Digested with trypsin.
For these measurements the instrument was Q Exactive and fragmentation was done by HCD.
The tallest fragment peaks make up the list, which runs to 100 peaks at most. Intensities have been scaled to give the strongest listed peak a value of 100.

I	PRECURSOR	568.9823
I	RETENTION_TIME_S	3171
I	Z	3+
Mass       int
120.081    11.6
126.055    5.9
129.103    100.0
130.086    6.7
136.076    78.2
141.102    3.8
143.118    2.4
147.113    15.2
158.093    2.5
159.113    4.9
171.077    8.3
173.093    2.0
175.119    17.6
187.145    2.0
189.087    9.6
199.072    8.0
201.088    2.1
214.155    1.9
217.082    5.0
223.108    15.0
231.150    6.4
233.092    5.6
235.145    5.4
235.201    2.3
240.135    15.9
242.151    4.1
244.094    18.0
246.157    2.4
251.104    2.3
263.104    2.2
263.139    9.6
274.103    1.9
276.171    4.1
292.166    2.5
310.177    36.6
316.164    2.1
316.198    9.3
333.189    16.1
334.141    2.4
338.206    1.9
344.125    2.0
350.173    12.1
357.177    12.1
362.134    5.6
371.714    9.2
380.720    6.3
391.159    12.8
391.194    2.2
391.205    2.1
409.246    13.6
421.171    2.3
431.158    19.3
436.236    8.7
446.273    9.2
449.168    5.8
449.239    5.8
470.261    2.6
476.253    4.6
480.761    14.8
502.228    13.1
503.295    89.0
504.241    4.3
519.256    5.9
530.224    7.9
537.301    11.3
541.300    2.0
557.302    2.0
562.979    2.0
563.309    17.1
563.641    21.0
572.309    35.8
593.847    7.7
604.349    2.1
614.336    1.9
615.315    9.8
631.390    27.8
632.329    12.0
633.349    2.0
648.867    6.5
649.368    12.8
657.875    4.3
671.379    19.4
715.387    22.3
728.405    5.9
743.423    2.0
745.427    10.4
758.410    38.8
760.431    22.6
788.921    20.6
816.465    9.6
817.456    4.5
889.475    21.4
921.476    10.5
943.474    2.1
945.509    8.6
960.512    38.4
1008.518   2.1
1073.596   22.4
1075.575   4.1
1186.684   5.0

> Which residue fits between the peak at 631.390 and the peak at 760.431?
Measured gap 129.041 versus residue mass 129.043: a match to glutamate (E).

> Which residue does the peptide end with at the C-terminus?
Arginine (R).

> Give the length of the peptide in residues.
Length: 15 residues.

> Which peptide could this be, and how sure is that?
* KFDQLLAEEKGISAR (0.99)

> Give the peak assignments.
y1 +R at 175.119, y2 +A at 246.157, y3 +S at 333.189, y4 +I at 446.273, y5 +G at 503.295, y6 +K at 631.390, y6^2+ at 316.198, y7 +E at 760.431, y7^2+ at 380.720, y8 +E at 889.475, y9 +A at 960.512, y9^2+ at 480.761, y10 +L at 1073.596, y10^2+ at 537.301, y11 +L at 1186.684, y11^2+ at 593.847, y12^2+ +Q at 657.875, y13^2+ +D at 715.387, y14^2+ +F at 788.921, b2 +KF at 276.171, b3 +D at 391.194, b4 +Q at 519.256, b6 +LL at 745.427, b7 +A at 816.465, b8 +E at 945.509, y1-NH3 at 158.093, y3-NH3 at 316.164, y7-H2O^2+ at 371.714, y8-H2O^2+ at 436.236, y12-H2O^2+ at 648.867, b4-NH3 at 502.228, b5-H2O at 614.336, b5-NH3 at 615.315, b6-NH3 at 728.405, precursor-H2O^3+ at 562.979, precursor-NH3^3+ at 563.309, int AE-CO at 173.093, int AE at 201.088, int QL-CO at 214.155, int QL at 242.151, int DQ at 244.094, int FD at 263.104, int DQL at 357.177, int FDQ at 391.159, int DQLL at 470.261, imm F at 120.081, precursor-NH3^3+ M+1 at 563.641

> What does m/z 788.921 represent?
Ion y14^2+ is the peak at m/z 788.921: the last 14 residues (FDQLLAEEKGISAR), charge 2+.

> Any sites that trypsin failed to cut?
Yes: after K1 and K10 (2 in all).

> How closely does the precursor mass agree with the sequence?
The calculated m/z is 568.9808, so the error is +2.6 ppm.

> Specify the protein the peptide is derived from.
Myosin-10 (Myh10, Q61879, Mus musculus), residues 1452 to 1466.